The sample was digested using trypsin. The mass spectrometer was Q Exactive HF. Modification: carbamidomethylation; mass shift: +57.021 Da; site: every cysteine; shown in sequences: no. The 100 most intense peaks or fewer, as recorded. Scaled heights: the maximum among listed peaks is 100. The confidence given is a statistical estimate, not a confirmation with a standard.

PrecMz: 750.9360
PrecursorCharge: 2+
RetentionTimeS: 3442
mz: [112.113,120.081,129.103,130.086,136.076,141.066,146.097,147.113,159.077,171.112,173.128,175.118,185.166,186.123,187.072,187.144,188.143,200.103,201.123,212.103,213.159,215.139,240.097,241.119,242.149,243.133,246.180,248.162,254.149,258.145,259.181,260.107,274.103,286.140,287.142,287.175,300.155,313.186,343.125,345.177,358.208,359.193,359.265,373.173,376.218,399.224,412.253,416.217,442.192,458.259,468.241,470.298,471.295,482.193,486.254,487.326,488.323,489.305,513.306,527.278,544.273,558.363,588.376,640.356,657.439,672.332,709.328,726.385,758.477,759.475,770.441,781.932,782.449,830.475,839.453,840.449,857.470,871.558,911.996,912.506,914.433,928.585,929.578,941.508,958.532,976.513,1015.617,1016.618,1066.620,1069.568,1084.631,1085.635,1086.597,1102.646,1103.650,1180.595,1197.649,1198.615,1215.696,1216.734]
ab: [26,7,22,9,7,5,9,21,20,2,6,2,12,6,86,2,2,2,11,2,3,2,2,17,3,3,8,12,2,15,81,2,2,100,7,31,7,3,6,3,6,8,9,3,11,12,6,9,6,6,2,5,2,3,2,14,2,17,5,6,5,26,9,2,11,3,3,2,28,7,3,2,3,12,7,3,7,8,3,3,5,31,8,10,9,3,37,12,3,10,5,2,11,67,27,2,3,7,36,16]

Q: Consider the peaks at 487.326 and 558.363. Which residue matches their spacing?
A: A difference of 71.037 is observed; it matches alanine (A), residue mass 71.037.

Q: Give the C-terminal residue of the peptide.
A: Lysine, K.

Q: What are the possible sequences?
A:
- DAVLSSGLTVAQLVK	0.99

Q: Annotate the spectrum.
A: 129.103 (y1-H2O) | 130.086 (y1-NH3) | 147.113 (y1) | 159.077 (a2) | 171.112 (int. AV) | 173.128 (int. LS-CO) | 185.166 (int. VL-CO) | 187.072 (b2) | 187.144 (int. LT-CO) | 200.103 (int. AQ) | 201.123 (int. LS) | 213.159 (int. VL) | 215.139 (int. LT) | 242.149 (int. QL) | 246.180 (y2) | 258.145 (a3) | 286.140 (b3) | 287.142 (b3 13C) | 313.186 (int. AQL) | 345.177 (int. LSSG) | 359.193 (int. SGLT) | 359.265 (y3) | 399.224 (b4) | 412.253 (int. VAQL) | 458.259 (a5) | 468.241 (b5-H2O) | 470.298 (y4-NH3) | 486.254 (b5) | 487.326 (y4) | 558.363 (y5) | 758.477 (y7) | 759.475 (y7 13C) | 871.558 (y8) | 928.585 (y9) | 1015.617 (y10) | 1016.618 (y10 13C) | 1084.631 (y11-H2O) | 1085.635 (y11-H2O 13C) | 1102.646 (y11) | 1103.650 (y11 13C)

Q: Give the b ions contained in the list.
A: b2, b3, b4 and b5.

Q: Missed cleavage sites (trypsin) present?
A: Zero.

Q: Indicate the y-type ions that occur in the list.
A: y1, y2, y3, y4, y5, y7, y8, y9, y10 and y11.

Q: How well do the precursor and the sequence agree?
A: Theoretical m/z 750.9352; mass error +1.0 ppm.